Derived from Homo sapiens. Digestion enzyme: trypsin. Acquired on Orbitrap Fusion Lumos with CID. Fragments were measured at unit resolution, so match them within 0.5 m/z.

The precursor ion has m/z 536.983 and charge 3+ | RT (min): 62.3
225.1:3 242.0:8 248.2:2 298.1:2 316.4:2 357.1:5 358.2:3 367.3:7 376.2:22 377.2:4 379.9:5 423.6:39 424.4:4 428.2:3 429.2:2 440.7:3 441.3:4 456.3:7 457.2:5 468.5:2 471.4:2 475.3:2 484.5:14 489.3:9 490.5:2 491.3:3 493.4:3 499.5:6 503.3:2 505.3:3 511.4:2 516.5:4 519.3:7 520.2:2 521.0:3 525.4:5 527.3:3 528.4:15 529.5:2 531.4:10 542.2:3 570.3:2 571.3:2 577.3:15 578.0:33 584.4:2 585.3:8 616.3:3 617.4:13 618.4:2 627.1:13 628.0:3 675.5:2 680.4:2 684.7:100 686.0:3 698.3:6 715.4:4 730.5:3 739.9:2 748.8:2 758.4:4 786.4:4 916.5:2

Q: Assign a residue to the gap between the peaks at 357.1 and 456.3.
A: The gap is 99.2, which matches valine (V), residue mass 99.1.

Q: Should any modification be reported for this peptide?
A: Yes. The peptide carries the following: a TMT 6/10/11-plex tag on K9 and a TMT 6/10/11-plex tag on K10.

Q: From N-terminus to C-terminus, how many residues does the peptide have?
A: The peptide is 10 residues long.

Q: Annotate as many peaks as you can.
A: 684.7 -> y8++; 376.2 -> y1; 577.3 -> y6++; 484.5 -> y4++; 617.4 -> b9++; 627.1 -> y7++; 531.4 -> precursor-H2O+++; 242.0 -> b2; 456.3 -> b4; 357.1 -> b3; 377.2 -> y1 M+1; 527.3 -> b5

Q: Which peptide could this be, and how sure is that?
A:
#1 LQDVADSFK[TMT6plex]K[TMT6plex]	99%

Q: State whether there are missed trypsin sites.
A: 1 missed: after K9.